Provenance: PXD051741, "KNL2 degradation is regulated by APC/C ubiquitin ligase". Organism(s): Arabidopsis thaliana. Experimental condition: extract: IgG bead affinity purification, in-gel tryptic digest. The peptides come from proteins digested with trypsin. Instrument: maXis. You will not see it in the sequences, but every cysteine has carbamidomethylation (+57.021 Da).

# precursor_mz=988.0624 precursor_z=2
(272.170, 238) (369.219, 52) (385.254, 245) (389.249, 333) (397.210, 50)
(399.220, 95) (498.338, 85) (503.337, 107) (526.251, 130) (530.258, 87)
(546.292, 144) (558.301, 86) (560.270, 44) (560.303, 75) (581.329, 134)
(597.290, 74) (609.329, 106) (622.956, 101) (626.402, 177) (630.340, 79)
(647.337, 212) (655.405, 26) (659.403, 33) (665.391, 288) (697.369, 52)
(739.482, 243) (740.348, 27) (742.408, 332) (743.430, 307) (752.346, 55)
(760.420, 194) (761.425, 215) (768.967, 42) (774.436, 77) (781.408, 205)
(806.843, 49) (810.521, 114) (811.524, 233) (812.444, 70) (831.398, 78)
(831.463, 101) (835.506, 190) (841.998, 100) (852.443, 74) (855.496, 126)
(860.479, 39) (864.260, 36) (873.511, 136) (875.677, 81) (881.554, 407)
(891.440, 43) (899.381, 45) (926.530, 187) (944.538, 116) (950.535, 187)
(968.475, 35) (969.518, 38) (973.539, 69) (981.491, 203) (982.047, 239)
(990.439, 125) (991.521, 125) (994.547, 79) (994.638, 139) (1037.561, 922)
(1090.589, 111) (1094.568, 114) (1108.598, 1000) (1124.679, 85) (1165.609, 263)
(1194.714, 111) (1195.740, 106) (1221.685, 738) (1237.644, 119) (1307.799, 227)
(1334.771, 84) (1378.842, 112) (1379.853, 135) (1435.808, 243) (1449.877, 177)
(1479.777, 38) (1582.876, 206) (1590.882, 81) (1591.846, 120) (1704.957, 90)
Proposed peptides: not identified
Observed mass: 1974.110 Da